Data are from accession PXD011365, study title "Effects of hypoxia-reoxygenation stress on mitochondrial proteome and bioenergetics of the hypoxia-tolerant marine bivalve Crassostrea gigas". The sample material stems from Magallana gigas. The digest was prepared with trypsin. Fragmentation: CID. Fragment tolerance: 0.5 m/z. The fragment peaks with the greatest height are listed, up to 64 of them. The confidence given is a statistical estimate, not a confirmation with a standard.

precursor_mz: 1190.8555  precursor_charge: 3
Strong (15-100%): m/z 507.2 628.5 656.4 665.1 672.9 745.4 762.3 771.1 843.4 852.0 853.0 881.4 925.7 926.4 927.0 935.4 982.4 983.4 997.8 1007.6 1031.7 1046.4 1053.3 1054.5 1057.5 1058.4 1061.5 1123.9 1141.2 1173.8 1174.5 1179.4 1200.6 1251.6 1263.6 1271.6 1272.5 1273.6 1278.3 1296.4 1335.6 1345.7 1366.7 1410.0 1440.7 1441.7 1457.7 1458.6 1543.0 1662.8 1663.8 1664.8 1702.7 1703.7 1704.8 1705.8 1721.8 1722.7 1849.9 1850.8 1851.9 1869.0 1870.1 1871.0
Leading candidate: (cam)-QTFSGHESDINAITYFPNGYAFATGSDDATC(cam)R
Certainty: very weak
Competing matches: QTFSGH(cam)ESDINAITYFPNGYAFATGSDDATC(cam)R (very weak)
Localization is not certain.
Ion assignments under the best match: 852.0 [y16++]; 1704.8 [b15-H2O+ M+1]; 1703.7 [b15-H2O+]; 925.7 [y17++]; 1057.5 [y19++]; 1053.3 [y10+]; 1702.7 [y16+]; 672.9 [b12++]; 982.4 [y9+]; 1457.7 [b13+]; 881.4 [y8+]; 1271.6 [y12+]; 507.2 [y4+]; 1345.7 [b24++]; 1870.1 [b16+ M+1]; 1200.6 [y11+]; 1031.7 [b18-H2O++]; 1869.0 [b16+]; 1849.9 [y17+]; 1046.4 [b9+]; 1722.7 [b15+ M+1]; 1721.8 [b15+]